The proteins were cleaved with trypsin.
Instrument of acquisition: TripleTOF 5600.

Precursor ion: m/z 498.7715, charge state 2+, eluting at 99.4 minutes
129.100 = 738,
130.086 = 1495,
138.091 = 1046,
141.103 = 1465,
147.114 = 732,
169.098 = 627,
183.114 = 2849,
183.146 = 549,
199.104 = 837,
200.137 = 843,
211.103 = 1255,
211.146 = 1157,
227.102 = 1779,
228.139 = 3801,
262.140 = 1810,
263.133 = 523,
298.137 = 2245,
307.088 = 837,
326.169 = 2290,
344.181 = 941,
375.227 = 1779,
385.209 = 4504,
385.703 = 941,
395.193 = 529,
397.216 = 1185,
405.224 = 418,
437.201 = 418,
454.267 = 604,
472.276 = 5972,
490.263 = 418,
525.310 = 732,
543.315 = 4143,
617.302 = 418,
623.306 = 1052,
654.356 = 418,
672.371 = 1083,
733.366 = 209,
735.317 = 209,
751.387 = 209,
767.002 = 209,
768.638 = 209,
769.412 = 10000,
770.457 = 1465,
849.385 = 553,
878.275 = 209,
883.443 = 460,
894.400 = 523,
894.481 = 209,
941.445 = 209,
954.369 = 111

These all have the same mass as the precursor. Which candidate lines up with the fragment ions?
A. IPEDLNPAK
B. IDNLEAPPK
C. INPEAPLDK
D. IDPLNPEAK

Answer C: INPEAPLDK.

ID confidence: very high, 99%
Annotated peaks: 769.412 = y7; 472.276 = y4; 385.209 = y7²⁺; 543.315 = y5; 326.169 = int(PLD); 262.140 = y2; 227.102 = int(PE); 375.227 = y3; 130.086 = y1-NH3; 141.103 = int(AP-CO); 211.146 = int(PL); 623.306 = int(PEAPLD); 200.137 = a2; 147.114 = y1; 525.310 = y5-H2O; 169.098 = int(AP); 454.267 = y4-H2O; 395.193 = int(PEAP); 883.443 = y8; 437.201 = b4-NH3; 490.263 = prec-NH3²⁺; 654.356 = y6-H2O; 751.387 = y7-H2O